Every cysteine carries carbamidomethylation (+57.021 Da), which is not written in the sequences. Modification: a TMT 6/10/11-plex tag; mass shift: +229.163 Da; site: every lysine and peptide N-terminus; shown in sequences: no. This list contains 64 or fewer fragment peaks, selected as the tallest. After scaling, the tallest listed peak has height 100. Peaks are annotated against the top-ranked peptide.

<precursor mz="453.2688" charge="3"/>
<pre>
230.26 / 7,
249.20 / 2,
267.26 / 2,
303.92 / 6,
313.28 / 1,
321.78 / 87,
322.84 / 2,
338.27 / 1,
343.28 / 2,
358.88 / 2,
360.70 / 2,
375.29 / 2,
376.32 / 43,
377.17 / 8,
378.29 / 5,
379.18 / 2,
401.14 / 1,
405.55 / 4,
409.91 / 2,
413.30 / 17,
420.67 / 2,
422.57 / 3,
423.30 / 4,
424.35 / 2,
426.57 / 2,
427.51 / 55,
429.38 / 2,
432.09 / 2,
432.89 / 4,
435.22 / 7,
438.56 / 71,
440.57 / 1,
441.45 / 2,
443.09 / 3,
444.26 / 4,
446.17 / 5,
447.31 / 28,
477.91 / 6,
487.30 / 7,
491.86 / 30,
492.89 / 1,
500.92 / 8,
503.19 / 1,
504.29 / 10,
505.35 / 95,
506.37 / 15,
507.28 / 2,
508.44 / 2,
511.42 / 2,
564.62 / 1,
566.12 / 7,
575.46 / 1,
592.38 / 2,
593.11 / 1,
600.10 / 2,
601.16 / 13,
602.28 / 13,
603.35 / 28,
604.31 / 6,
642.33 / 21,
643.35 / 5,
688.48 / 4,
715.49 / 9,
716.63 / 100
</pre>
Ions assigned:
376.32: y1
505.35: y2
642.33: y3
321.78: y3^2
603.35: b3
427.51: b5^2
491.86: b6^2
487.30: y2-H2O
447.31: precursor-H2O^3
377.17: y1 M+1
604.31: b3 M+1
643.35: y3 M+1
Candidates, best first:
1. Q(deam)FPLHEK (90%)
Chemical formula: C58[13C]8H102N12[15N]2O16; Share of listed intensity explained: 52%; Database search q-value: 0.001; From protein: Midasin (MDN1, Q9NU22); Location: 3577-3583; Residues whose order the peaks leave open: Q1-P3

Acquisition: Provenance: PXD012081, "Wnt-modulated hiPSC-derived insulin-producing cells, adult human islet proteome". The sample is from Homo sapiens. Sample details: run type: fraction series; material: hiPSC-derived pancreatic endocrine cells and adult pancreatic islets (mixed in TMT pool); extract: basic pH reversed-phase peptide fraction. Enzyme used for proteolysis: trypsin. Acquired on Orbitrap Fusion with CID. Fragment masses are of low resolution, good to about 0.5 m/z.